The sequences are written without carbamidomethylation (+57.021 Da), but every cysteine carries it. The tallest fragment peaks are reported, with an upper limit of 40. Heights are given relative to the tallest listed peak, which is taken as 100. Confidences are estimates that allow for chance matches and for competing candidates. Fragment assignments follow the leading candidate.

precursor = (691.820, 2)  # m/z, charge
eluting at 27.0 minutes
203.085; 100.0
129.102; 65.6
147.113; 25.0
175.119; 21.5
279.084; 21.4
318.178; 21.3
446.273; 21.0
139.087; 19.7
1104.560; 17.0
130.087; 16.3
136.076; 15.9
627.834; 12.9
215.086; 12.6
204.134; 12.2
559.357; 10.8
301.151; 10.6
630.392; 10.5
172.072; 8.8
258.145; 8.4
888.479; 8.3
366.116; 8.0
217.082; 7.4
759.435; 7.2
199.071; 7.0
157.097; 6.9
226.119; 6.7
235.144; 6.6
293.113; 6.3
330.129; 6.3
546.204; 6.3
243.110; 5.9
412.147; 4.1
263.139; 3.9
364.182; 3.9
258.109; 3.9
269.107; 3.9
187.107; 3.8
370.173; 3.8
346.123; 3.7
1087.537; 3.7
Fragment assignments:
m/z 147.113: y1
m/z 204.134: y2
m/z 318.178: y3
m/z 446.273: y4
m/z 559.357: y5
m/z 630.392: y6
m/z 759.435: y7
m/z 888.479: y8
m/z 1104.560: y10
m/z 279.084: b2
m/z 366.116: b3
m/z 129.102: y1-H2O
m/z 130.087: y1-NH3
m/z 187.107: y2-NH3
m/z 301.151: y3-NH3
m/z 1087.537: y10-NH3
m/z 215.086: b2-CH4SO
m/z 330.129: EEA internal
m/z 346.123: SEE internal
Candidates, best first: {"MM[Oxidation]SEEEALKNGK": "60%", "M[Oxidation]MSEEEALKNGK": "40%"}
Source protein: Phosphohexose mutase family protein (TDE_1998, Q73L67); Protein's organism: Treponema denticola; Observed mass: 1381.625 Da

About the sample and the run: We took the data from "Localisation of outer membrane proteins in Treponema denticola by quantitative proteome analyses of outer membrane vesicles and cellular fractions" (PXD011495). Species sampled: Treponema denticola ATCC 35405. Recorded for this sample: strain: ATCC 35405. Digestion: trypsin. These are HCD spectra acquired on Q Exactive.